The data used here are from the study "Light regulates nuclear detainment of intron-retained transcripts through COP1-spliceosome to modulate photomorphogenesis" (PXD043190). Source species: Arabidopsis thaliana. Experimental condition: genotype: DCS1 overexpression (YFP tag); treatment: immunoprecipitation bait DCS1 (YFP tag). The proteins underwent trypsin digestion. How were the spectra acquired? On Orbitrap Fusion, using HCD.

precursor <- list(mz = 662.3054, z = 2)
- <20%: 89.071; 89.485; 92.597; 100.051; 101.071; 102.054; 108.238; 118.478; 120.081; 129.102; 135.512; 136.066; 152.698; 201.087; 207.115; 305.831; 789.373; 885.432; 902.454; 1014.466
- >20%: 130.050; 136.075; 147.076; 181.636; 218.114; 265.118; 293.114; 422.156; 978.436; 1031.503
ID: YEELDKEAQAQ, probability 99%
PTMs: none
Chemical formula: C56H86N14O23
Share of listed intensity explained: 83%
Cleavages seen: 6 of 10
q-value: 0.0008
Ion assignments: 265.118 -> a2 | 136.075 -> imm. Y | 293.114 -> b2 | 147.076 -> y1 | 218.114 -> y2 | 130.050 -> y1-NH3 | 422.156 -> b3 | 1031.503 -> y9 | 978.436 -> b8 | 789.373 -> y7 | 902.454 -> y8 | 885.432 -> y8-NH3 | 1014.466 -> y9-NH3 | 201.087 -> y2-NH3 | 102.054 -> imm. E | 101.071 -> imm. Q